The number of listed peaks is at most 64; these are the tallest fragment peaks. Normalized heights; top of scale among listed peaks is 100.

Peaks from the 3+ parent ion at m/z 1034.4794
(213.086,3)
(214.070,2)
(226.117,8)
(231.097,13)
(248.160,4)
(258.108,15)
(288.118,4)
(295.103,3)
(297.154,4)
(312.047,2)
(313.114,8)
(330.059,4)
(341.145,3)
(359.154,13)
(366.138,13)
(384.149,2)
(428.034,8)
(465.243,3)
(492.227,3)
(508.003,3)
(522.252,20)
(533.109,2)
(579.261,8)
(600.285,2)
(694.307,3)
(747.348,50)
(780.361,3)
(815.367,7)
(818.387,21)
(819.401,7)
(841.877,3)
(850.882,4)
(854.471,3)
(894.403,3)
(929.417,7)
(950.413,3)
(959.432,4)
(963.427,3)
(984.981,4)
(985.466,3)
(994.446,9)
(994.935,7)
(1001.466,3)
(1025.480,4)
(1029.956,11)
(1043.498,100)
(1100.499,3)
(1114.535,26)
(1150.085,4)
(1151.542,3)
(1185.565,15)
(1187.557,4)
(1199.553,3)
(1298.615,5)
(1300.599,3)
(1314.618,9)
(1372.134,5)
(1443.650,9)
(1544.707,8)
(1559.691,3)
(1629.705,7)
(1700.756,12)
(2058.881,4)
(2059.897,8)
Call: AGETPSEEKKGEGDAATEQ(deam)AAPQAPASSEEK
Assignment confidence: 99%
Share of listed intensity explained: 72%
Order not fixed by the main ion series: A1-E3, P5-K9, K10-G11, E12-G13, D14-A16, P22-Q23, P25-A26, S28-K31
Fragment ions:
(213.086,3) [internal-ET-H2O]
(214.070,2) [?]
(226.117,8) [internal-PQ]
(231.097,13) [internal-ET]
(248.160,4) [?]
(258.108,15) [b3]
(288.118,4) [internal-GET]
(295.103,3) [?]
(297.154,4) [internal-APQ]
(312.047,2) [?]
(313.114,8) [?]
(330.059,4) [?]
(341.145,3) [b4-H2O]
(359.154,13) [b4]
(366.138,13) [?]
(384.149,2) [?]
(428.034,8) [?]
(465.243,3) [internal-PQAPA]
(492.227,3) [y4]
(508.003,3) [?]
(522.252,20) [y10²⁺]
(533.109,2) [?]
(579.261,8) [y5]
(600.285,2) [?]
(694.307,3) [?]
(747.348,50) [y7]
(780.361,3) [?]
(815.367,7) [?]
(818.387,21) [y8]
(819.401,7) [?]
(841.877,3) [?]
(850.882,4) [?]
(854.471,3) [?]
(894.403,3) [b18²⁺]
(929.417,7) [b9]
(950.413,3) [b19-NH3²⁺]
(959.432,4) [?]
(963.427,3) [?]
(984.981,4) [?]
(985.466,3) [?]
(994.446,9) [b20²⁺]
(994.935,7) [?]
(1001.466,3) [?]
(1025.480,4) [y10-H2O]
(1029.956,11) [b21²⁺]
(1043.498,100) [y10]
(1100.499,3) [?]
(1114.535,26) [b11]
(1150.085,4) [?]
(1151.542,3) [?]
(1185.565,15) [y12]
(1187.557,4) [?]
(1199.553,3) [?]
(1298.615,5) [?]
(1300.599,3) [b13]
(1314.618,9) [y13]
(1372.134,5) [y27²⁺]
(1443.650,9) [y14]
(1544.707,8) [y15]
(1559.691,3) [?]
(1629.705,7) [?]
(1700.756,12) [?]
(2058.881,4) [b21]
(2059.897,8) [b21 13C]

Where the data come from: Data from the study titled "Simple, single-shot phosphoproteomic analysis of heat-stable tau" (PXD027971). Organisms in this study: Macaca mulatta and Rattus norvegicus. Conditions of this sample: material: dorsolateral prefrontal cortex; time: 15.5 years of age; age group: young; extract: heat-stable fraction, TiO2 phosphopeptide enrichment. The protease used was trypsin. Data acquired on Q Exactive.